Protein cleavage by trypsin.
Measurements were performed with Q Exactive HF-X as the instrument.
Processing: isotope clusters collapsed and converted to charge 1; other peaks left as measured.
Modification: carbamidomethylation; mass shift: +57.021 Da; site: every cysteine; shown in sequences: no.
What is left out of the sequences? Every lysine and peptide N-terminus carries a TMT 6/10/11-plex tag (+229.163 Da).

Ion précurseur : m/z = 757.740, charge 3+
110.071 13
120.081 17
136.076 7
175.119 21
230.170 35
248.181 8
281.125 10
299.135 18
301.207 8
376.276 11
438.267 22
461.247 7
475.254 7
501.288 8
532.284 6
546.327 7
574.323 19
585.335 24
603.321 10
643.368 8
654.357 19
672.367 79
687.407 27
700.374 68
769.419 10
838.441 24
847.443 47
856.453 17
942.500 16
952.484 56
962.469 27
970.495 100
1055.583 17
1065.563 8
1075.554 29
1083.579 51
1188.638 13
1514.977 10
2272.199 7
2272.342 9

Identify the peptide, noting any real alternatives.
{"AHFSPSNIILDFPAAGSAAR": "99%"}

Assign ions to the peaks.
175.119 -> y1, 461.247 -> y5, 532.284 -> y6, 603.321 -> y7, 700.374 -> y8, 847.443 -> y9, 962.469 -> y10, 1075.554 -> y11, 1188.638 -> y12, 301.207 -> b1, 438.267 -> b2, 585.335 -> b3, 672.367 -> b4, 769.419 -> b5, 856.453 -> b6, 970.495 -> b7, 1083.579 -> b8, 654.357 -> b4-H2O, 838.441 -> b6-H2O, 952.484 -> b7-H2O, 1065.563 -> b8-H2O, 942.500 -> a7, 1055.583 -> a8, 281.125 -> int(PSN-H2O), 299.135 -> int(PSN), 110.071 -> immonium H, 120.081 -> immonium F, 230.170 -> intact tag

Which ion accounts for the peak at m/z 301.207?
At m/z 301.207: b1, corresponding to the first residue (A), charge 1+.

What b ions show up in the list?
b1, b2, b3, b4, b5, b6, b7 and b8.

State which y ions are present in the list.
y1, y5, y6, y7, y8, y9, y10, y11 and y12.

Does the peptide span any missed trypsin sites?
Count: 0.